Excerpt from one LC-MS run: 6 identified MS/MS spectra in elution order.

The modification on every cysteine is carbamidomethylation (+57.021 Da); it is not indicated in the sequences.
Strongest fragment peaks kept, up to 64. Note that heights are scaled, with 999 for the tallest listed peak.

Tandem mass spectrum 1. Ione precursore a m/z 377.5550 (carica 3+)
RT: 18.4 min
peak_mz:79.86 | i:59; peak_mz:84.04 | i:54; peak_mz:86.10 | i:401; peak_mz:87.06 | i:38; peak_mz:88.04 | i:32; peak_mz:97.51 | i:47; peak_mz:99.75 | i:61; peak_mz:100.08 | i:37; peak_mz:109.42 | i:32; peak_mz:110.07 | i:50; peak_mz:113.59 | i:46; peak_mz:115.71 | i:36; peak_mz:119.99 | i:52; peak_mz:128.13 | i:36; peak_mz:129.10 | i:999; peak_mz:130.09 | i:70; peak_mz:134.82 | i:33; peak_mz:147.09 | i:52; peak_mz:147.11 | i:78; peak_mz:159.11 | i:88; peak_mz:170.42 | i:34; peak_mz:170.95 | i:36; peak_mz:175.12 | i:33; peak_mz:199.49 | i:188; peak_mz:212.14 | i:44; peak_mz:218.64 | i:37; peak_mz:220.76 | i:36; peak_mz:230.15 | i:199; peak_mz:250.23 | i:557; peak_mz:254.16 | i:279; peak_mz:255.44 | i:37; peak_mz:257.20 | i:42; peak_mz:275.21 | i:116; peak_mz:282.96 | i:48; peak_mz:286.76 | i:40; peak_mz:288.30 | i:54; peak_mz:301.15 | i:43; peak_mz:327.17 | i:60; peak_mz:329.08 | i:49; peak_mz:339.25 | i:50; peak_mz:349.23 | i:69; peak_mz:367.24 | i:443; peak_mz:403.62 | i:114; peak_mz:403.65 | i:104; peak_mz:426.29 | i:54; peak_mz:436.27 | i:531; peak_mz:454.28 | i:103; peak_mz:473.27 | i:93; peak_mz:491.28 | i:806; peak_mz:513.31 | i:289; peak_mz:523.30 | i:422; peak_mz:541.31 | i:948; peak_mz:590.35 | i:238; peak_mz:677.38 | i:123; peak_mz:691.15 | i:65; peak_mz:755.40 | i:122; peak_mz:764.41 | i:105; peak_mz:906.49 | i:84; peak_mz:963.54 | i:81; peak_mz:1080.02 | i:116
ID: RPLSSVDTKK
Conf.: 99%
Assignments:
129.10,y1-18
541.31,b5
491.28,y4
436.27,b4-18
367.24,b3
523.30,b5-18
86.10,immonium L/I
513.31,a5
254.16,b2
590.35,y5
230.15,internal-TK
677.38,y6
755.40,b7
275.21,y2
764.41,y7
454.28,b4
473.27,y4-18
147.11,y1
130.09,y1-17
349.23,b3-18
426.29,a4
339.25,a3
212.14,internal-TK-18
257.20,y2-18
218.64,b4-18(2+)
175.12,b3-18(2+)
88.04,immonium D

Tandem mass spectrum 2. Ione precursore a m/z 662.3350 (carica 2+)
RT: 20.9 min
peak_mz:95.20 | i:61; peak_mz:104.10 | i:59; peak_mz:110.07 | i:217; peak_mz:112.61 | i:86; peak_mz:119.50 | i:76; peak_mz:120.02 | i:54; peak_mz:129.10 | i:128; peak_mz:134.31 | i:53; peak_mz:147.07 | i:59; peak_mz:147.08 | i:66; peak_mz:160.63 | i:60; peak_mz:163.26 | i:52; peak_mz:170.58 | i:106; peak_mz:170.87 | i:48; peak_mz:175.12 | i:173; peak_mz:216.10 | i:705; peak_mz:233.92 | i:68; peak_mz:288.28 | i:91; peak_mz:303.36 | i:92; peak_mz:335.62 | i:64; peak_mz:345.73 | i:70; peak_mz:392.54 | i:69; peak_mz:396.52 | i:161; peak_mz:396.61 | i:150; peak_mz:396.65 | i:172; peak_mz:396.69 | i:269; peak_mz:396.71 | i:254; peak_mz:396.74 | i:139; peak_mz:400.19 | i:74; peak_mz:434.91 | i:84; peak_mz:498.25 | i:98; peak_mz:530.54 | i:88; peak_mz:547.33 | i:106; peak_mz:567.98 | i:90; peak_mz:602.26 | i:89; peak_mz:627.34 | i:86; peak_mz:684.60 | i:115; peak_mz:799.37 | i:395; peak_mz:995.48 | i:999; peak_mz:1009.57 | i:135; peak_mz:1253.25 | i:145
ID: TNLPVHEDKDR
Conf.: 90%
Assignments:
995.48,y8
216.10,b2
799.37,y6
110.07,immonium H
175.12,y1
498.25,y8(2+)
400.19,y6(2+)

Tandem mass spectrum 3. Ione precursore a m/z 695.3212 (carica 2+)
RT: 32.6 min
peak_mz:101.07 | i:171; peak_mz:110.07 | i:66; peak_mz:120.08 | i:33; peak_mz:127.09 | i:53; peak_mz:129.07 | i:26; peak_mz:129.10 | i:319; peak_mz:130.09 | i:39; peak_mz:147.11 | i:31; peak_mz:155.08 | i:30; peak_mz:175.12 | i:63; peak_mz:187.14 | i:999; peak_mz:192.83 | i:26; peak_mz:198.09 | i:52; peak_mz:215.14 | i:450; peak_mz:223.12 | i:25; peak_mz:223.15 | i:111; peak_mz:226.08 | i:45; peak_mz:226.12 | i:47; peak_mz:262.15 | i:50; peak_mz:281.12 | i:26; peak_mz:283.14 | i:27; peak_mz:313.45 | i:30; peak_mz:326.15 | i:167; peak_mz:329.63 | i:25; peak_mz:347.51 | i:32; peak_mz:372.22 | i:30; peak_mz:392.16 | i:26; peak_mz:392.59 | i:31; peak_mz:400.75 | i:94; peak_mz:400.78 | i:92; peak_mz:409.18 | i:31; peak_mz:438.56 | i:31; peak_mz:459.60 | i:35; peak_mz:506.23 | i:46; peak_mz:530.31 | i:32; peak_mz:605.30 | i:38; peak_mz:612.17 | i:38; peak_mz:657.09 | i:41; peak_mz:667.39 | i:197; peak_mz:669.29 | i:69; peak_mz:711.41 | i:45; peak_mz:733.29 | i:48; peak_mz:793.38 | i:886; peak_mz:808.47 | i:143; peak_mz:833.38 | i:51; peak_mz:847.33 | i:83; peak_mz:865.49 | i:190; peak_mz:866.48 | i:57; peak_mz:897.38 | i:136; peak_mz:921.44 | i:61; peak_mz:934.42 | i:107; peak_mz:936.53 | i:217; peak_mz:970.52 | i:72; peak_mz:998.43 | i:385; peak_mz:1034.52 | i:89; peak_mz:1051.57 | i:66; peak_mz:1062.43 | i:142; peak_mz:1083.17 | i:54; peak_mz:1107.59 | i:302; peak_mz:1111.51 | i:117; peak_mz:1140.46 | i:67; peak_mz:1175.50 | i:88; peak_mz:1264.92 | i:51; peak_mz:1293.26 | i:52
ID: TIITNNYM(ox)M(ox)EK
Conf.: 99%
Assignments:
187.14,a2
215.14,b2
998.43,y8-64
129.10,y1-18
1062.43,y8
897.38,y7-64
1111.51,y9-64
1175.50,y9
847.33,y6
669.29,y5-64
733.29,y5
506.23,y4-64
130.09,y1-17
147.11,y1
392.16,internal-NNY

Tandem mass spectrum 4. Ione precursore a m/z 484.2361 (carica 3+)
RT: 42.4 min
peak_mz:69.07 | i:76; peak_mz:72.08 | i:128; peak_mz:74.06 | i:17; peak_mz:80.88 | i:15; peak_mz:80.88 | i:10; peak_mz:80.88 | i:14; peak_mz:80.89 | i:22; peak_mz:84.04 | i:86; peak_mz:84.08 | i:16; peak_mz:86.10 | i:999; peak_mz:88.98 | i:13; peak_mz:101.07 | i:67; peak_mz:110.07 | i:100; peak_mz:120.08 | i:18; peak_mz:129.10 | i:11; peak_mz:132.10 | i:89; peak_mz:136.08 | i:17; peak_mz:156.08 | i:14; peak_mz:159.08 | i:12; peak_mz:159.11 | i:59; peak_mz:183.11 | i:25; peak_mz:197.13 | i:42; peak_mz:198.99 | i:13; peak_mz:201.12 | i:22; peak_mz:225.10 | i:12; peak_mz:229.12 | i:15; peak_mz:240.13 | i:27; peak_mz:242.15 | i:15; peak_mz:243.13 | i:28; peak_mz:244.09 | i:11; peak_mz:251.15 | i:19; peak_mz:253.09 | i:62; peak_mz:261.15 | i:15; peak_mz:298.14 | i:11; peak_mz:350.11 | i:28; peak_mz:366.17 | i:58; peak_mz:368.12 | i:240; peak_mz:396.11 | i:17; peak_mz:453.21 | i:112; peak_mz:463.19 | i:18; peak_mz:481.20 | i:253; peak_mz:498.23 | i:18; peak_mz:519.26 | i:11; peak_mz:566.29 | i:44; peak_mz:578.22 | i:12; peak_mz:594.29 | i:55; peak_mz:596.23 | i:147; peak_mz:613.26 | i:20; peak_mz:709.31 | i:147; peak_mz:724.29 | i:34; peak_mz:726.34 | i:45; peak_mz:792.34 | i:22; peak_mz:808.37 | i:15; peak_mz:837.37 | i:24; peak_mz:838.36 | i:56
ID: GTVASVQFDDFHK
Conf.: 90%
Assignments:
72.08,immonium V
110.07,immonium H
84.04,immonium Q-17
101.07,immonium Q
240.13,b3-18
120.08,immonium F
74.06,y1(2+)
84.08,immonium K-17
808.37,y6
159.08,b2
129.10,y1-18

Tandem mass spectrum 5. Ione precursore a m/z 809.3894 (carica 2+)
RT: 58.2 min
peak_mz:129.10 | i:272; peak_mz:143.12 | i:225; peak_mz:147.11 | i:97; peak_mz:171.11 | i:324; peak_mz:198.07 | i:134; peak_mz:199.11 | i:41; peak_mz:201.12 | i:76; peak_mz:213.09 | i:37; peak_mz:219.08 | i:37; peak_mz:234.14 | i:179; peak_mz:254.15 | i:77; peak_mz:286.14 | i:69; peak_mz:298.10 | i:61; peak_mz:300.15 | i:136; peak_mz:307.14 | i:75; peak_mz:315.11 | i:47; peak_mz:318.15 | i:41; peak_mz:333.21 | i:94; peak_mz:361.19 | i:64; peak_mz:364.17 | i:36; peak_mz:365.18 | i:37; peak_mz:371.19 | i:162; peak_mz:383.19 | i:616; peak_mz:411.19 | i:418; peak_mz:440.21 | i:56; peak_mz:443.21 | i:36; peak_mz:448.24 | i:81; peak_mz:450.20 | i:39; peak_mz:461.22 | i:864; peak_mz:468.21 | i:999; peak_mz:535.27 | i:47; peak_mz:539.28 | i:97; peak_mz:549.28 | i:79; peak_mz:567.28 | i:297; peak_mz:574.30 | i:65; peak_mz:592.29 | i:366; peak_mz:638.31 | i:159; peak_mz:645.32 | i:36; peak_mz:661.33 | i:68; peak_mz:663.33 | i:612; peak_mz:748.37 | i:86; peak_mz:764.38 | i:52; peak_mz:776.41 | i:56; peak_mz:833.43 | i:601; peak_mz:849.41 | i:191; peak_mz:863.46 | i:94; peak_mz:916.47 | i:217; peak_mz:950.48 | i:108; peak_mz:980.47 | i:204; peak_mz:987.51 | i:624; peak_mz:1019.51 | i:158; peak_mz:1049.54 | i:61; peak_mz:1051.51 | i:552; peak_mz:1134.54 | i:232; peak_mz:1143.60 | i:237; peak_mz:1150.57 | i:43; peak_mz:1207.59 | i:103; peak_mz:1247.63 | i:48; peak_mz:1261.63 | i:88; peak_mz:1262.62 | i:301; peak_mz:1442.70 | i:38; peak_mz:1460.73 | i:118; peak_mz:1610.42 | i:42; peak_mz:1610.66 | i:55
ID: (pyro)-QADIGVAM(ox)GIAGSDVSK
Conf.: 99%
Assignments:
468.21,b5
987.51,y11-64
383.19,a4
663.33,y7
833.43,y9
1051.51,y11
411.19,b4
592.29,y6
171.11,internal-IG
567.28,b6
129.10,y1-18
1143.60,y13-64
143.12,internal-IG-28
916.47,y10-64
980.47,y10
234.14,y2
638.31,b7
1019.51,b12-64
300.15,internal-ADI
1207.59,y13
147.11,y1
539.28,a6
333.21,y3
448.24,y4
286.14,internal-DIG
298.10,b3
776.41,y8
440.21,a5
535.27,y5
1150.57,y12
318.15,internal-VAM(ox)
450.20,b5-18
219.08,internal-AM(ox)
645.32,y7-18

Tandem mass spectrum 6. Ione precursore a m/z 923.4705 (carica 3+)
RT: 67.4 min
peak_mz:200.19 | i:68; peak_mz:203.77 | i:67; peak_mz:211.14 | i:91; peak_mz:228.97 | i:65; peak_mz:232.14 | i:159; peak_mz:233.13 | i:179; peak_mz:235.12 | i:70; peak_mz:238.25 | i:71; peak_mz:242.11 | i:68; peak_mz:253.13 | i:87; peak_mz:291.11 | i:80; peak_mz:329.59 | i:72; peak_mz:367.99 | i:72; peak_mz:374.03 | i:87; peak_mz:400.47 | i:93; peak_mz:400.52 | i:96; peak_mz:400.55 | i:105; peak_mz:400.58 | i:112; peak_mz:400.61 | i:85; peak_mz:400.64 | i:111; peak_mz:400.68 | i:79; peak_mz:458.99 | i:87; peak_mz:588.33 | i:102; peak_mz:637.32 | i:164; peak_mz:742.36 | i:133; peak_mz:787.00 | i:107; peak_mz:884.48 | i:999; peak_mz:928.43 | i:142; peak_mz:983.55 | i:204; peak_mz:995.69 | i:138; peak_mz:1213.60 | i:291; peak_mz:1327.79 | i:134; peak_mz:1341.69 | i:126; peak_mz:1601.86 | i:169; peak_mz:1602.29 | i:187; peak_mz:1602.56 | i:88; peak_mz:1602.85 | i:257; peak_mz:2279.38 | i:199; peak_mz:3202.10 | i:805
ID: IPYTGSPPDVVEATKDDVPVILDDGR
Conf.: 90%
Assignments:
884.48,y8
1213.60,y11
983.55,y9
637.32,internal-PPDVVE
232.14,y2
928.43,b9
1341.69,y12
211.14,b2
242.11,internal-GSP

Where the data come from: The sample was sourced from Schistosoma mansoni. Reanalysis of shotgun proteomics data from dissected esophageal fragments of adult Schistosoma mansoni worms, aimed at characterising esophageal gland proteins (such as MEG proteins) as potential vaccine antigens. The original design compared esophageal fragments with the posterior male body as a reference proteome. Sample details: material: esophageal fragment of adult worm; time: adult, 45 days after mouse infection. Peptides were produced with trypsin as the protease. Mass spectrometer used: Q Exactive HF.